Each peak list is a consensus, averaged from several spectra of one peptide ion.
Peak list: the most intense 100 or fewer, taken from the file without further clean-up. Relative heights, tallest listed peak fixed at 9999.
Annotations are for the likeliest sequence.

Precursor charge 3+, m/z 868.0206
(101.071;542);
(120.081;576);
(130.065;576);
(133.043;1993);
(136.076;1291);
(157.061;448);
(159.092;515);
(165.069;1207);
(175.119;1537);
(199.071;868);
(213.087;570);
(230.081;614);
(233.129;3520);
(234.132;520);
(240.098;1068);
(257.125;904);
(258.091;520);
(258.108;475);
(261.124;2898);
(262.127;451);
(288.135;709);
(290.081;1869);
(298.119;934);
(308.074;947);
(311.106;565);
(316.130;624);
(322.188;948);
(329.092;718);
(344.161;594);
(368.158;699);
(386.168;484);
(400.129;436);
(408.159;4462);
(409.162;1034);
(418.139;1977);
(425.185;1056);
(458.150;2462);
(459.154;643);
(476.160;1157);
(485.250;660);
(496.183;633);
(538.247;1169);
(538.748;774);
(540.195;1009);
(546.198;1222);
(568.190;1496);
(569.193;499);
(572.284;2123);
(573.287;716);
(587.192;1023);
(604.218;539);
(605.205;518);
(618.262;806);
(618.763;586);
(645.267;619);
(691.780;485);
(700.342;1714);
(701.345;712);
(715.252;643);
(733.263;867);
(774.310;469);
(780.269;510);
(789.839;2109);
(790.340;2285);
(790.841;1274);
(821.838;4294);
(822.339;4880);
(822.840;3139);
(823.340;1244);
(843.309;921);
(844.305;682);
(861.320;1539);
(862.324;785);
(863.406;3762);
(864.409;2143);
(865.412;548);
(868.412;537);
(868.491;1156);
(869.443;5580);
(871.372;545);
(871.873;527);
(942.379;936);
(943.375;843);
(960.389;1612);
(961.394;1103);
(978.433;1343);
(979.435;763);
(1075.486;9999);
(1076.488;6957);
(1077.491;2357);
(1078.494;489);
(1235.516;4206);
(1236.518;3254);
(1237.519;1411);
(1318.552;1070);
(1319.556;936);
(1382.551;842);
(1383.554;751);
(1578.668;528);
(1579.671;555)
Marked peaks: y1 = 175.119 | y2 = 322.188 | y3 = 485.250 | y4 = 572.284 | y5 = 700.342 | y6 = 863.406 | y7 = 978.433 | y8 = 1075.486 | y8^2 = 538.247 | y9 = 1235.516 | y9^2 = 618.262 | y10 = 1382.551 | y10^2 = 691.780 | y12^2 = 821.838 | y13^2 = 871.372 | b2 = 316.130 | b3 = 476.160 | b4 = 605.205 | b5 = 733.263 | b6 = 861.320 | b7 = 960.389 | y10-64 = 1318.552 | y12-64 = 1578.668 | y12-64^2 = 789.839 | b2-18 = 298.119 | b3-18 = 458.150 | b4-18 = 587.192 | b5-18 = 715.252 | b6-18 = 843.309 | b7-18 = 942.379 | a2 = 288.135 | PD internal = 213.087 | PY-28 internal = 233.129 | EQ-18 internal = 240.098 | QQ internal = 257.125 | C[Carbamidomethyl]P internal = 258.091 | EQ internal = 258.108 | PY internal = 261.124 | C[Carbamidomethyl]E internal = 290.081 | M[Oxidation]C[Carbamidomethyl] internal = 308.074 | YM[Oxidation] internal = 311.106 | EQQ-18 internal = 368.158 | EQQ internal = 386.168 | C[Carbamidomethyl]EQ-18 internal = 400.129 | PYM[Oxidation] internal = 408.159 | C[Carbamidomethyl]EQ internal = 418.139 | C[Carbamidomethyl]EQQ internal = 546.198 | PYM[Oxidation]C[Carbamidomethyl] internal = 568.190 | WC[Carbamidomethyl]EQ internal = 604.218 | PYM[Oxidation]C[Carbamidomethyl]PD internal = 780.269 | immonium Q = 101.071 | immonium F = 120.081 | immonium C(cam) = 133.043 | immonium Y = 136.076 | immonium W = 159.092 | PY-28 internal isotope = 234.132 | PY internal isotope = 262.127 | PYM[Oxidation] internal isotope = 409.162 | b3-18 isotope = 459.154 | y8^2 isotope = 538.748 | PYM[Oxidation]C[Carbamidomethyl] internal isotope = 569.193 | y4 isotope = 573.287 | y9^2 isotope = 618.763 | y5 isotope = 701.345 | y12-64^2 isotope = 790.340 | y12-64^2 2nd isotope = 790.841 | y12^2 isotope = 822.339 | y12^2 2nd isotope = 822.840 | y12^2 3rd isotope = 823.340 | b6-18 isotope = 844.305 | b6 isotope = 862.324 | y6 isotope = 864.409 | y6 2nd isotope = 865.412 | y13^2 isotope = 871.873 | b7-18 isotope = 943.375 | b7 isotope = 961.394 | y7 isotope = 979.435 | y8 isotope = 1076.488 | y8 2nd isotope = 1077.491 | y8 3rd isotope = 1078.494 | y9 isotope = 1236.518 | y9 2nd isotope = 1237.519 | y10-64 isotope = 1319.556 | y10 isotope = 1383.554 | y12-64 isotope = 1579.671
Putative peptide: EWC[Carbamidomethyl]EQQVPYM[Oxidation]C[Carbamidomethyl]PDYQSYFR (0.99)
Elemental formula: C115H156N28O36S3
Intensity explained: 89%
Residues the ladder does not order: E1-W2, P8-Y9

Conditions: Derived from Homo sapiens. Ion dissociation was performed by HCD.